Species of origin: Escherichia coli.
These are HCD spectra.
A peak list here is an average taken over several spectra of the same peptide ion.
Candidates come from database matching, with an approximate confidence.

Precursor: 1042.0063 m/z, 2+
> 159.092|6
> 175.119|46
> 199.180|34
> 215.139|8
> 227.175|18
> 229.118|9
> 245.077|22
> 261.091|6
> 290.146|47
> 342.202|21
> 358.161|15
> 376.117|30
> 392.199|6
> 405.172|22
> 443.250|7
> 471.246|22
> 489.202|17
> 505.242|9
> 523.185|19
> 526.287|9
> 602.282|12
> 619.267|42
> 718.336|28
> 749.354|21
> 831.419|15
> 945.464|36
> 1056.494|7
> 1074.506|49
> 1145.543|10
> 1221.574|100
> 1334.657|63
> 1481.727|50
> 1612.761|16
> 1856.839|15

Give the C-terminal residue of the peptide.
Arginine (R).

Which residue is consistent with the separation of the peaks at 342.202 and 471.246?
Difference 129.044, in line with glutamate (E) (residue mass 129.043).

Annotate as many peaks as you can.
- y10, 1221.574
- y11, 1334.657
- y12, 1481.727
- y9, 1074.506
- y2, 290.146
- y1, 175.119
- y5, 619.267
- y8, 945.464
- a2, 199.180
- int. DEM, 376.117
- y6, 718.336
- int. DE, 245.077
- b4, 471.246
- y3, 405.172
- b6, 749.354
- b3, 342.202
- int. DEMF, 523.185
- b2, 227.175
- int. IDEM, 489.202
- y13, 1612.761
- int. IDE, 358.161
- y7, 831.419
- y15, 1856.839
- b5, 602.282
- int. ID, 229.118
- y9-H2O, 1056.494
- a4, 443.250
- int. EM, 261.091
- int. MFL, 392.199

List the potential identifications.
IIDEMFLFENLVDVDDR, very strong, 99%

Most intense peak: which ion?
The peak at m/z 1221.574 is y10: the last 10 residues (FENLVDVDDR), charge 1+.

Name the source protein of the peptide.
Flagellar motor switch protein FliG (fliG, P0ABZ1), residues 229 to 245.

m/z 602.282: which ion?
m/z 602.282 is labelled b5, which refers to the first 5 residues (IIDEM), charge 1+.

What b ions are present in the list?
b2, b3, b4, b5 and b6.